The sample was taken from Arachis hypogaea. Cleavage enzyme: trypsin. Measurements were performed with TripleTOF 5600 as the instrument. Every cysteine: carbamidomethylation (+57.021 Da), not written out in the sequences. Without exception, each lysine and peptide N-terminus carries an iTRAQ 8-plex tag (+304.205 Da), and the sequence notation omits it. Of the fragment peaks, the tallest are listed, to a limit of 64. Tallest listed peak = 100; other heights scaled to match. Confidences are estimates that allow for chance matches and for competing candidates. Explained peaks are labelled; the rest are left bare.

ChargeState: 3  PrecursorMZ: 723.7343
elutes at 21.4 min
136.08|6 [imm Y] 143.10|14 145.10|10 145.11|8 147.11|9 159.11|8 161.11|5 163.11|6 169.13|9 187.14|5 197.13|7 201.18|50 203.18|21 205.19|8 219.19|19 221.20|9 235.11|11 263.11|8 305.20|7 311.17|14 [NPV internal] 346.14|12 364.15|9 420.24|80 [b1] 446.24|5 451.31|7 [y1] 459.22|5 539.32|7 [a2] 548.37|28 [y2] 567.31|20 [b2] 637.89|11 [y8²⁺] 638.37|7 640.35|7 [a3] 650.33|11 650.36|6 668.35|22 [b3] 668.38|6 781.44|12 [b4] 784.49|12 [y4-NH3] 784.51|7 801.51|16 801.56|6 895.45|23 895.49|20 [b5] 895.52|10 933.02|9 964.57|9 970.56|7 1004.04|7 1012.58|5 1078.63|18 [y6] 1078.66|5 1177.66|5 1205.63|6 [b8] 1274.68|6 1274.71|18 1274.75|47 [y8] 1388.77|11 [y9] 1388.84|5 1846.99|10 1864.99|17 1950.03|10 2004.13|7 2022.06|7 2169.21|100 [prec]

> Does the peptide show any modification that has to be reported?
No, there is none to report.

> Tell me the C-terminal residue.
The residue is lysine (K).

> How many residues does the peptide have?
Peptide length = 13 residues.

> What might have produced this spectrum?
DFTLNPVNYPRPK, near certain

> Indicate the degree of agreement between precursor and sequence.
The deviation from the calculated m/z of 723.7474 is -18.1 ppm.

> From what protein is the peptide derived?
Alpha-xylosidase (Ahy_A05g022241, A0A445D029), residues 367 to 379; the same sequence is also encoded elsewhere (other genes: 3).

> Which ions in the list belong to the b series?
b1, b2, b3, b4, b5 and b8.